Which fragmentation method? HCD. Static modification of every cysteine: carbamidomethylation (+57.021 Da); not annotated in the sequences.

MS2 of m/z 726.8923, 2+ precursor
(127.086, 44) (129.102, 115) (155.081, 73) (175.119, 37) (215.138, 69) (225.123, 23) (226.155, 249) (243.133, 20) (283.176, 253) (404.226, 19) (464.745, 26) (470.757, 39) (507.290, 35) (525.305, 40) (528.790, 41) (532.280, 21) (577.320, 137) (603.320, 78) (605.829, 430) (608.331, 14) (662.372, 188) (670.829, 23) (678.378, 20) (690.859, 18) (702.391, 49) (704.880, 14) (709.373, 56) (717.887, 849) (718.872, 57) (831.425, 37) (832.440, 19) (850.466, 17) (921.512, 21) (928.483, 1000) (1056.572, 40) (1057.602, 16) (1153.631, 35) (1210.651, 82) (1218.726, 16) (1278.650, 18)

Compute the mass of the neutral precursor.
Using (m/z − 1.00728) × 2, the mass is 1451.770 Da.

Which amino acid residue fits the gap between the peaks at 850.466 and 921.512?
Measured gap 71.046 versus residue mass 71.037: a match to alanine (A).

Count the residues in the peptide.
Residues: 13.

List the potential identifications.
ELGPKPEVAQQTR
Confidence in the match: 99%
Competing matches: none in contention

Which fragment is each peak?
127.09 is GP-CO internal | 155.08 is GP internal | 175.12 is y1 | 215.14 is a2 | 225.12 is b2-H2O | 226.16 is PK internal | 243.13 is b2 | 283.18 is GPK internal | 404.23 is y3 | 464.75 is y8++ | 507.29 is b5-H2O | 525.31 is b5 | 528.79 is y9++ | 532.28 is y4 | 577.32 is y10++ | 603.32 is y5 | 605.83 is y11++ | 662.37 is y12++ | 702.39 is y6 | 717.89 is prec-H2O++ | 831.43 is y7 | 850.47 is b8 | 921.51 is b9 | 928.48 is y8 | 1056.57 is y9 | 1153.63 is y10 | 1210.65 is y11 | 1278.65 is b12

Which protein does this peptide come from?
Coatomer subunit alpha (COPA, P53621), residues 1130 to 1142.